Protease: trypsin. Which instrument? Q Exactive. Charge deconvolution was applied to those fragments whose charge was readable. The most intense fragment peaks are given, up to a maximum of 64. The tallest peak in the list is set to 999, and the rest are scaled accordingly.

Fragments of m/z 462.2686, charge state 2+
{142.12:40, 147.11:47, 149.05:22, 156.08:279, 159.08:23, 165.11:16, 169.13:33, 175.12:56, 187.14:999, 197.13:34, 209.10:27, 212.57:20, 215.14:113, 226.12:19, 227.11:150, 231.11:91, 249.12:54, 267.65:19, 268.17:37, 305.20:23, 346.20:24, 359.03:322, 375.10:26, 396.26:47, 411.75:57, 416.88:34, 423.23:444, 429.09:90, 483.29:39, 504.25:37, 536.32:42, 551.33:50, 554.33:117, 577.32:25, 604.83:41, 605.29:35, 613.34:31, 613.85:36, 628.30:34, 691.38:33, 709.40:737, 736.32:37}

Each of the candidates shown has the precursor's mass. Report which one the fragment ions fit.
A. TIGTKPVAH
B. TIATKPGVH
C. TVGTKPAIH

Answer A: TIGTKPVAH. Matching b and y ions: 7 for A, 4 for B and 2 for C.

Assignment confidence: 99%
Fragment ions:
y(1): 156.08
y(2): 227.11
y(4): 423.23
y(5): 551.33
y(7): 709.40
y(8)(2+): 411.75
b(2): 215.14
y(2)-H2O: 209.10
y(7)-H2O: 691.38
y(7)-H2O(2+): 346.20
b(2)-H2O: 197.13
b(5)-H2O: 483.29
a(2): 187.14
int(GT): 159.08
int(PVA): 268.17
int(KPVA): 396.26